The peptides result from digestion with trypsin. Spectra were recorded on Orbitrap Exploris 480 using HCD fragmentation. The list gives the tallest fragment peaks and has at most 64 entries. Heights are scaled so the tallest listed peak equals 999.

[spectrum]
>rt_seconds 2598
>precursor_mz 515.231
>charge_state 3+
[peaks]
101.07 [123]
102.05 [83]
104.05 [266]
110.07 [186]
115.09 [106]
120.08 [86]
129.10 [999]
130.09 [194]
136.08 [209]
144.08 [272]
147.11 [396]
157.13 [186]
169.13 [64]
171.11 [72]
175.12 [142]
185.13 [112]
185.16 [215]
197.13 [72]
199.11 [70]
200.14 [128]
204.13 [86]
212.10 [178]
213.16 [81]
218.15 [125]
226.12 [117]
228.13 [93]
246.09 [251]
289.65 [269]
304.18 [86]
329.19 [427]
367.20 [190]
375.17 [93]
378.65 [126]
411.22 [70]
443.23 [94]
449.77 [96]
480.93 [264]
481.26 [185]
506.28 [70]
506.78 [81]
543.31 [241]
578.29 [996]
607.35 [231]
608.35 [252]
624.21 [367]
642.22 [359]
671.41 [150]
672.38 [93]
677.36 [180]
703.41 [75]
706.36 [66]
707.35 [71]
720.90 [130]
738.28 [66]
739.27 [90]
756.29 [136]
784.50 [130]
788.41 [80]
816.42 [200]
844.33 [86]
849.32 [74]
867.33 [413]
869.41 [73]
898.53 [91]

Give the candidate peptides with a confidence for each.
EMHEDPQVPNYGK (prob. 99%)

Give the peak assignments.
y1 at 147.11, y2 at 204.13, y3 at 367.20, y5 at 578.29, y5++ at 289.65, y6 at 677.36, b5 at 642.22, b6 at 739.27, b7 at 867.33, y1-H2O at 129.10, y1-NH3 at 130.09, b5-H2O at 624.21, b7-H2O at 849.32, a1 at 102.05, PNY internal at 375.17, imm. Q at 101.07, imm. M at 104.05, imm. H at 110.07, imm. Y at 136.08

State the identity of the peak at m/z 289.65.
The peak at m/z 289.65 belongs to y5++, i.e. the last 5 residues (PNYGK), charge 2+.